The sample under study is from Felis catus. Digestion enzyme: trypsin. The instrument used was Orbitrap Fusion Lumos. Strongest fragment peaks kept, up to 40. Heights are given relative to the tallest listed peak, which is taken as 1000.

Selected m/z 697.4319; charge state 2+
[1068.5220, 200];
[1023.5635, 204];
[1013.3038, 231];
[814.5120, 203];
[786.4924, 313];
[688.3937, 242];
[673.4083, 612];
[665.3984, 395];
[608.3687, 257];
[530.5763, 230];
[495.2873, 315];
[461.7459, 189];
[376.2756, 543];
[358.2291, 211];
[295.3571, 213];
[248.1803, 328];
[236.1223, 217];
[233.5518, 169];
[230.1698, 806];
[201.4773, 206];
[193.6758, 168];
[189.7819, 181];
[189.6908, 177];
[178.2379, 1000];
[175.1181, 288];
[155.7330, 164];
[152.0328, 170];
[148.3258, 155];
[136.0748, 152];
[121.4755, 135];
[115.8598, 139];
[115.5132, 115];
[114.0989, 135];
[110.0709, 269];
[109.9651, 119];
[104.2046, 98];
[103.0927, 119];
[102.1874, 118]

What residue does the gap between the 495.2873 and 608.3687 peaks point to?
Gap of 113.0814 observed, consistent with residue mass 113.0841 for leucine or isoleucine (L/I).

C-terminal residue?
Lysine (K).

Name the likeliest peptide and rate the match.
(+229.16)-QHILPAEK(+229.16)
Posterior probability: 98%

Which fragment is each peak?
{"cleaved tag": 230.17, "y4": 673.41, "y1": 376.28, "b2": 495.29, "y5": 786.49, "immonium H": 110.07, "b3": 608.37, "b1": 358.23}

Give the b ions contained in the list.
b1, b2 and b3.